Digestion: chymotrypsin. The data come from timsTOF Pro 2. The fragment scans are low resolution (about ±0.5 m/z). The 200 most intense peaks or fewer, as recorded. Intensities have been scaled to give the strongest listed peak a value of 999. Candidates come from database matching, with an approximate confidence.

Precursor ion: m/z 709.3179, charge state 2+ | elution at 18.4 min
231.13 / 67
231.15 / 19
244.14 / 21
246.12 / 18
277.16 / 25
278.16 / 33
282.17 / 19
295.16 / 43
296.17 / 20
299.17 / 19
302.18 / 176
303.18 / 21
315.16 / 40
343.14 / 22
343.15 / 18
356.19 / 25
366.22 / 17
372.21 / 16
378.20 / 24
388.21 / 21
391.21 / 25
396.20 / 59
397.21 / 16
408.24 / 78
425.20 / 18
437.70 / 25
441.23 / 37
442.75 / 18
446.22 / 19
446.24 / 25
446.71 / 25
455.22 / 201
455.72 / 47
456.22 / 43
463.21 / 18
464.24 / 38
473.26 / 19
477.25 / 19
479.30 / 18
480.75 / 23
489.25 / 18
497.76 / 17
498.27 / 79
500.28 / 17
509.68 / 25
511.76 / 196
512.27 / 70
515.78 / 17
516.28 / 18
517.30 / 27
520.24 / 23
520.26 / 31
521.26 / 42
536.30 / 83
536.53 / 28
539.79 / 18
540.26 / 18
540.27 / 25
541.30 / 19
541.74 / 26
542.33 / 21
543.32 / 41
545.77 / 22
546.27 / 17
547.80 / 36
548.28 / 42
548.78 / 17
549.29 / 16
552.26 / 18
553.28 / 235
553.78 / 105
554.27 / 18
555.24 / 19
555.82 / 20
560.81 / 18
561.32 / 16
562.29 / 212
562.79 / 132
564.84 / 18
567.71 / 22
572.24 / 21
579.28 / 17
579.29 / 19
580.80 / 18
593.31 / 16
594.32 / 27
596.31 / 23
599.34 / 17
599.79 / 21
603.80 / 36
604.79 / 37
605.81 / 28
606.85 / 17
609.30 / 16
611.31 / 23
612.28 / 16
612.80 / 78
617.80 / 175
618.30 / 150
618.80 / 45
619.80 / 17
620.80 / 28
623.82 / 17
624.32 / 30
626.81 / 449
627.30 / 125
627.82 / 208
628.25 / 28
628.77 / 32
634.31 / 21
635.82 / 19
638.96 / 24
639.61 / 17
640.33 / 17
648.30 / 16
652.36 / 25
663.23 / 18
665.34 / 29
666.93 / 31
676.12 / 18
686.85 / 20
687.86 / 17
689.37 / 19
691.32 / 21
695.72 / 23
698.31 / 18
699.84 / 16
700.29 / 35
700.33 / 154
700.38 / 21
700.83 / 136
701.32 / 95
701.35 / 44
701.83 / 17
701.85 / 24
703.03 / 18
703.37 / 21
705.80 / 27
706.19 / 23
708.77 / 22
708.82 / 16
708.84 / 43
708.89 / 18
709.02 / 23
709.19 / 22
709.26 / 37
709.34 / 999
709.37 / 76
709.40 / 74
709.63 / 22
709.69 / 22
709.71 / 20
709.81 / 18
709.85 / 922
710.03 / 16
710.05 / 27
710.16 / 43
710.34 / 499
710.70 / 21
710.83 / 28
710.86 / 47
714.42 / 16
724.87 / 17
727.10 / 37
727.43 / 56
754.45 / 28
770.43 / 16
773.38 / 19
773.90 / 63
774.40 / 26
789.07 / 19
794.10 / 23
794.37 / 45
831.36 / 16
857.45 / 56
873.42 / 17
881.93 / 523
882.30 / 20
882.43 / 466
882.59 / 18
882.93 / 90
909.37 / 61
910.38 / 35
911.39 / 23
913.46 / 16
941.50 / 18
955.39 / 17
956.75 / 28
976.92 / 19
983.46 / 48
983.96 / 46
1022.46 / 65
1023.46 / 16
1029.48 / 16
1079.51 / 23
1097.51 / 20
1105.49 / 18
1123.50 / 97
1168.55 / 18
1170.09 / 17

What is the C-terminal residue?
F, that is, phenylalanine.

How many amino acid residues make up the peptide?
Peptide length = 11 residues.

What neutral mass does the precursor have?
Subtract 1.00728 from the m/z and multiply the result by 2: 1416.621 Da.

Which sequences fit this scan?
RNHQEEDLTEF (confidence 0.99)

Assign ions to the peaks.
295.16 y2; 391.21 b3-NH3; 396.20 y3; 397.21 y3 13C; 408.24 b3; 455.22 b7++; 511.76 b8++; 536.30 b4; 562.29 b9++; 624.32 y5; 626.81 b10++; 665.34 b5; 700.33 precursor-H2O++; 794.37 b6; 882.43 y7; 909.37 b7; 910.38 b7 13C; 1022.46 b8; 1023.46 b8 13C; 1123.50 b9